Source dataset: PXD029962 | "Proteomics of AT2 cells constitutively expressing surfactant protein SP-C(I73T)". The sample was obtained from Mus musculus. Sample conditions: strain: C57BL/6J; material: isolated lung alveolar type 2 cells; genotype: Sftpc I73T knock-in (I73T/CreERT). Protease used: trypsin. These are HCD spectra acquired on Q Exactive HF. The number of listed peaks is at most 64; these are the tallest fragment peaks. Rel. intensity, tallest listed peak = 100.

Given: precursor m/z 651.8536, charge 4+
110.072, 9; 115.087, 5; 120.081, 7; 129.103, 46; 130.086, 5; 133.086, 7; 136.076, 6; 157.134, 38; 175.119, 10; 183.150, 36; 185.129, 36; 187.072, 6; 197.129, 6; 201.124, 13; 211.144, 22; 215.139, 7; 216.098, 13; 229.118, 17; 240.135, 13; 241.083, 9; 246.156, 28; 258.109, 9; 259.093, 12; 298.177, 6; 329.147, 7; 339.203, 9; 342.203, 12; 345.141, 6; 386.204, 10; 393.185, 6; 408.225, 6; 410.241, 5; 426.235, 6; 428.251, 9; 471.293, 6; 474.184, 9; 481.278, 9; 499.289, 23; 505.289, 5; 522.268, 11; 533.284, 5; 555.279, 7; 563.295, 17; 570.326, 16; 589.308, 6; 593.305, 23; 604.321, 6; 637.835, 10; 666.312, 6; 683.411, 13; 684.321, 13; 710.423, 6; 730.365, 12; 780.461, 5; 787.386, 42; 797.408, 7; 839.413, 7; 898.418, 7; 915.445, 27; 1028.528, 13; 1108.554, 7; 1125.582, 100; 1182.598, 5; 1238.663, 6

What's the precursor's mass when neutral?
By the relation M = (m/z − 1.00728) × 4, M is 2603.385 Da.

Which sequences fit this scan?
{"IAAGEKIPLSQEEIPLQGHAFEAR": 0.99}

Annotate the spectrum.
m/z 1125.582: y10+
m/z 787.386: y7+
m/z 157.134: a2+
m/z 185.129: b2+
m/z 183.150: internal-IP-CO
m/z 246.156: y2+
m/z 915.445: y8+
m/z 593.305: y5+
m/z 211.144: internal-IP
m/z 563.295: y10++
m/z 570.326: b6+
m/z 201.124: internal-LS
m/z 684.321: internal-PLSQEE
m/z 1028.528: y9+
m/z 216.098: internal-SQ
m/z 683.411: b7+
m/z 259.093: internal-EE
m/z 730.365: y6+
m/z 522.268: y4+
m/z 175.119: y1+
m/z 386.204: internal-AGEK
m/z 241.083: internal-EE-H2O
m/z 258.109: internal-QE
m/z 339.203: internal-PLQ
m/z 474.184: internal-SQEE
m/z 110.072: imm. H
m/z 428.251: internal-GEKI
m/z 120.081: imm. F
m/z 1108.554: y10-NH3+
m/z 555.279: internal-PLSQE
m/z 329.147: internal-AAGE
m/z 898.418: y8-NH3+
m/z 426.235: internal-PLSQ
m/z 187.072: internal-GE
m/z 1238.663: y11+
m/z 604.321: internal-PLQGHA
m/z 345.141: internal-SQE
m/z 298.177: internal-PLS
m/z 780.461: b8+
m/z 533.284: internal-PLQGH